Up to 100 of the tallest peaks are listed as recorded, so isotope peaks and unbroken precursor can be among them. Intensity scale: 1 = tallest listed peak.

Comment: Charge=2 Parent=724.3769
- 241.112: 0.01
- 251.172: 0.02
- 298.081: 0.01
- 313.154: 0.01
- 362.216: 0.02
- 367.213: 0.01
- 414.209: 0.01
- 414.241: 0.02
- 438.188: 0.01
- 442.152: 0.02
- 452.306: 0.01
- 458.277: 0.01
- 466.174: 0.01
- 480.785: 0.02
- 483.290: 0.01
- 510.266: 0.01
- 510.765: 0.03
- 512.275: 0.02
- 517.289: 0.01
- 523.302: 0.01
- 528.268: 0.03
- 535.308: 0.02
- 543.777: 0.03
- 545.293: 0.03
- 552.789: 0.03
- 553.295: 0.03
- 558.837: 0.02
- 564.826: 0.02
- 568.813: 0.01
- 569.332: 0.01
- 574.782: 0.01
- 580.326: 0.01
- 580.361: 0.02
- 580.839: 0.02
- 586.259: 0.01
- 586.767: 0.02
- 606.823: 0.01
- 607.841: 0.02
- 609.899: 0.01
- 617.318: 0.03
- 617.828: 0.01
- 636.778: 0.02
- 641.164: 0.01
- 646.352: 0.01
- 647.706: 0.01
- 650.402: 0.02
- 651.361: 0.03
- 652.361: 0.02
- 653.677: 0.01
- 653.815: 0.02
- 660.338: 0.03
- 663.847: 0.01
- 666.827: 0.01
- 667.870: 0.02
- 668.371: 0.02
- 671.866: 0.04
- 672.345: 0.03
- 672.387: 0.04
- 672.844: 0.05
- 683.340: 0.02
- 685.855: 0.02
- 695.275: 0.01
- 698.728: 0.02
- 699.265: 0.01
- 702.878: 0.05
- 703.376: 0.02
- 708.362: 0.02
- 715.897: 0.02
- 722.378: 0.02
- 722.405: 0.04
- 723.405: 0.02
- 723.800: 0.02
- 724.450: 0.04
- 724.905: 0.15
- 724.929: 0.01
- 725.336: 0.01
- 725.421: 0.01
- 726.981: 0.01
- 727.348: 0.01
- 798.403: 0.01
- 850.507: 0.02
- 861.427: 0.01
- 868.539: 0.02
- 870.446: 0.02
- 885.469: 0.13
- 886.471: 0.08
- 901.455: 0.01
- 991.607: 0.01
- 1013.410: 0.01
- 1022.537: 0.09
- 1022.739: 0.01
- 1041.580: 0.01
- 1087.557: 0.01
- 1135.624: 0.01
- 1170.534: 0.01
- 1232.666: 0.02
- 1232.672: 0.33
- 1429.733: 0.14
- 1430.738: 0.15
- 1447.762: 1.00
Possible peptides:
* NTPLHYAAGYGRK	highly likely, 90%
Mods: none
Theoretical neutral mass: 1446.7368 Da
Matched intensity: 40%
Bonds covered: 8 of 12
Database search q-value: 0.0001
Measured neutral mass: 1446.739 Da
Order not shown by the fragments: N1-T2, Y10-K13
Peak identities:
y4: 523.302
y5: 580.326
y6: 651.361
y7: 722.405
y8: 885.469
y9: 1022.537
y10: 1135.624
y11: 1232.666
b3: 313.154
b5-H2O: 545.293
b6-H2O: 708.362
prec: 1447.762
y6 isotope: 652.361
y7 isotope: 723.405
y8 isotope: 886.471

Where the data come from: The sample analysed here came from Arabidopsis thaliana. Sample conditions: material: seedlings; time: 10 days; extract: anti-GFP immunoprecipitation. Enzyme: trypsin. The instrument in this experiment was timsTOF Pro; ions were fragmented by CID.